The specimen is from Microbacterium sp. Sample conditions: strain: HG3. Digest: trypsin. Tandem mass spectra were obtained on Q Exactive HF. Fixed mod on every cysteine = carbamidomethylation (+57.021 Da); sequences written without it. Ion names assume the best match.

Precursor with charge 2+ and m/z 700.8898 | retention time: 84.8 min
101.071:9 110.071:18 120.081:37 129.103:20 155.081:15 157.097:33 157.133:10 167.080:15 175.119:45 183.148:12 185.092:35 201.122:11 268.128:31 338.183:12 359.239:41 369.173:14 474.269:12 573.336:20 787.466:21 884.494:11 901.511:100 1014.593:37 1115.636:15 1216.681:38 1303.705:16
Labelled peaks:
y1 175.12
y3 359.24
y4 474.27
y5 573.34
y7 787.47
y8 901.51
y9 1014.59
y10 1115.64
y11 1216.68
y12 1303.71
b2 185.09
y8-NH3 884.49
b2-H2O 167.08
b3-H2O 268.13
b4-H2O 369.17
a2 157.10
Rank 1: PSTTLNTIVDALR
Confidence: 99%
Modifications: none
Elemental formula: C60H105N17O21
Monoisotopic mass: 1399.7671 Da
Precursor error: -1.5 ppm
Bonds covered: 10 of 12
Observed mass: 1399.765 Da